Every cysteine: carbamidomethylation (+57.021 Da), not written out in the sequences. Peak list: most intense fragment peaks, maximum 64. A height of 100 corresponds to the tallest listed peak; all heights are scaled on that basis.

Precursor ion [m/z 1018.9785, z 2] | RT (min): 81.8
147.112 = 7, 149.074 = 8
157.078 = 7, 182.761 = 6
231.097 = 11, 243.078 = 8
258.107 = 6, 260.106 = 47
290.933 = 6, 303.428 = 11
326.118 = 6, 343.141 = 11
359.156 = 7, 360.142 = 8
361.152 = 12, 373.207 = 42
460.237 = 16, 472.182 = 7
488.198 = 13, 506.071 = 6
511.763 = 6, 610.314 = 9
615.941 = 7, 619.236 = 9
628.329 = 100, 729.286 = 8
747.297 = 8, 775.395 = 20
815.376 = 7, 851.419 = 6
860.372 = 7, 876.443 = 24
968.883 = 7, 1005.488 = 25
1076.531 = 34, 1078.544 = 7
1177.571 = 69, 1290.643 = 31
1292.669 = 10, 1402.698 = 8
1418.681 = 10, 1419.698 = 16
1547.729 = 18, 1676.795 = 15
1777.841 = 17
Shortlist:
- MQTEEQLTAETFPASPEK (confidence 99%)
Modified residues: none; Chemical formula: C87H137N21O33S; Calculated monoisotopic mass: 2035.9408 Da; Error: +0.8 ppm; Matched intensity: 79%; Backbone bonds with an ion: 13 of 17; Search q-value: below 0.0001; From protein: Cytochrome c oxidase, subunit III (BATR1942_05230, A0ABN3Z823); Taxon: Bacillus atrophaeus; Stretches of unproven order: M1-Q2, P13-A14, P16-E17
Peaks accounted for: 147.112 (y1), 231.097 (TE internal), 243.078 (b2-NH3), 258.107 (EQ internal), 260.106 (b2), 343.141 (b3-H2O), 359.156 (QTE internal), 360.142 (TEE internal), 361.152 (b3), 373.207 (y3), 460.237 (y4), 472.182 (b4-H2O), 488.198 (QTEE internal), 610.314 (y6-H2O), 619.236 (b5), 628.329 (y6), 729.286 (b6-H2O), 747.297 (b6), 775.395 (y7), 860.372 (b7), 876.443 (y8), 1005.488 (y9), 1076.531 (y10), 1177.571 (y11), 1290.643 (y12), 1676.795 (y15), 1777.841 (y16)

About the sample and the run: Species of origin: Bacillus atrophaeus ATCC 9372. Sample details: strain: ATCC 9372; material: spores; extract: SDS-PAGE single band, trypsin digest. Cleavage enzyme: trypsin. The experiment used Q Exactive HF as its mass spectrometer.